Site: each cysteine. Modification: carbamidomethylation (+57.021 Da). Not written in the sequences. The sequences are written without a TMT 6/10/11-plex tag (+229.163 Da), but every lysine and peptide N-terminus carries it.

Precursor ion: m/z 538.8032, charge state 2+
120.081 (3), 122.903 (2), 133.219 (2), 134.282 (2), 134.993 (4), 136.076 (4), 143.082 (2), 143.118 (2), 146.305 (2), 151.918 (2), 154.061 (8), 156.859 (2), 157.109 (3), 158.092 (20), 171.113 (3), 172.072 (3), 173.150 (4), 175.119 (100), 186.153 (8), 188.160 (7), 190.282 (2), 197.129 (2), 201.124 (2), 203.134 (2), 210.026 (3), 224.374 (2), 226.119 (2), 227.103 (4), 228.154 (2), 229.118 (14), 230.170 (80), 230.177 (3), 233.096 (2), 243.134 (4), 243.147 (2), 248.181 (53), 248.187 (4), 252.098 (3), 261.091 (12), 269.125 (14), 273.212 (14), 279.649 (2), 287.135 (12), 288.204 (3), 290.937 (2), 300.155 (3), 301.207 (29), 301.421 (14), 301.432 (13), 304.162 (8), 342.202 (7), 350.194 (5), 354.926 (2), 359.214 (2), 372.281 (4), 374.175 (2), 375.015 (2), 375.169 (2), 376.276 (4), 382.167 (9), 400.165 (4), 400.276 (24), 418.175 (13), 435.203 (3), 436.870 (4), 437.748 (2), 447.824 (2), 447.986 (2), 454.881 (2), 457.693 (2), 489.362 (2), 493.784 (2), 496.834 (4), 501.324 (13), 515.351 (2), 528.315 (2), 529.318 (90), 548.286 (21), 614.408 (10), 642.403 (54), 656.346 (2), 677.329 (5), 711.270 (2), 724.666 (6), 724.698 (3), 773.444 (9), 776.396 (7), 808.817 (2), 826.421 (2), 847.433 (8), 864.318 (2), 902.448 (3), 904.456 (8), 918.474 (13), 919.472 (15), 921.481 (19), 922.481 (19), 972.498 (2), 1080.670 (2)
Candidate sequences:
1) AVELMER, 0.99
Calculated monoisotopic mass: 1075.5899 Da
Precursor error: +1.8 ppm
Matched intensity: 61%
Bonds covered: 6 of 6
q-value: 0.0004
Protein's organism: Mus musculus
What each peak is:
y1-H2O	157.109
y1-NH3	158.092
y1	175.119
int VE-CO	201.124
int VE	229.118
tag ion	230.170
int ME-CO	233.096
int EL	243.134
int ME	261.091
a1	273.212
y2-NH3	287.135
b1	301.207
y2	304.162
int VEL	342.202
a2	372.281
int ELM	374.175
b2	400.276
y3-NH3	418.175
y3	435.203
a3	501.324
b3	529.318
y4	548.286
a4	614.408
b4	642.403
y5	677.329
b5	773.444
y6	776.396

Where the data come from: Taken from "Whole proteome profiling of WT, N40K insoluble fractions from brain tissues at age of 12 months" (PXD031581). Species: Mus musculus. Sample conditions: run type: fraction series; material: hippocampus; time: 12 months of age; extract: RIPA-insoluble fraction (8 M urea, 2% SDS); tmt mix: wild type and N40K transgenic; fraction: 34. Digestion protease: trypsin. Fragmentation was carried out by HCD, with Q Exactive HF as the instrument.